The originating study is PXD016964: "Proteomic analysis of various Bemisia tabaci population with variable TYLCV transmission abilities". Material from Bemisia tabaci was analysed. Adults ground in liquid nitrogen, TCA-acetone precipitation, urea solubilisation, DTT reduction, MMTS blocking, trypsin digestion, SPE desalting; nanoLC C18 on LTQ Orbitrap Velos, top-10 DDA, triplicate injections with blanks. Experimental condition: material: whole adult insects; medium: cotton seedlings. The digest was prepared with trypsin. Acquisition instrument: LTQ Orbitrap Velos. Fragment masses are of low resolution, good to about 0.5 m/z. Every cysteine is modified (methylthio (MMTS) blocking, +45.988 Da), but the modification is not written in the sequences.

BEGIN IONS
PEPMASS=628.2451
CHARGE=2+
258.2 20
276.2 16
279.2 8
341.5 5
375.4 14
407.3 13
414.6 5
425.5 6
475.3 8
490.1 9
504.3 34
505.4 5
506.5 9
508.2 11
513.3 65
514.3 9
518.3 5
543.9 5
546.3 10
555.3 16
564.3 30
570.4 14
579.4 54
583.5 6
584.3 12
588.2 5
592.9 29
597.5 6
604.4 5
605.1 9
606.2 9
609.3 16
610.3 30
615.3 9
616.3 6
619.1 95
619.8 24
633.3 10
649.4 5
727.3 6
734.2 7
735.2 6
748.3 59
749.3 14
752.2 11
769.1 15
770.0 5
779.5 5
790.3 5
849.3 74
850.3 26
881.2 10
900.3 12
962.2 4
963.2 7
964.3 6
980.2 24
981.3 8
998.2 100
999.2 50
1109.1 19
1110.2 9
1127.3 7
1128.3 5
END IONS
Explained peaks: [(276.2, "y2"), (375.4, "y3"), (504.3, "y4"), (633.3, "y5"), (748.3, "y6"), (849.3, "y7"), (425.5, "y7²⁺"), (998.2, "y8"), (1127.3, "y9"), (564.3, "y9²⁺"), (592.9, "y10²⁺"), (258.2, "b3"), (407.3, "b4"), (508.2, "b5"), (752.2, "b7"), (881.2, "b8"), (980.2, "b9"), (615.3, "y5-H2O"), (490.1, "b5-H2O"), (605.1, "b6-H2O"), (734.2, "b7-H2O"), (962.2, "b9-H2O"), (619.1, "precursor-H2O²⁺"), (505.4, "y4 M+1"), (749.3, "y6 M+1"), (850.3, "y7 M+1"), (981.3, "b9 M+1"), (999.2, "y8 M+1"), (1128.3, "y9 M+1")]
Leading candidate: AGECTDEEVEK
Est. probability: 0.99
Mods: only the fixed ones
Formula: C48H78N12O23S2
Precursor mass error: +1.0 ppm
Matched intensity: 62%
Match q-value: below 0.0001
Protein: Small ribosomal subunit protein uS13 (BEMITA_LOCUS12662, A0A9P0AJF9)
Observed mass: 1254.476 Da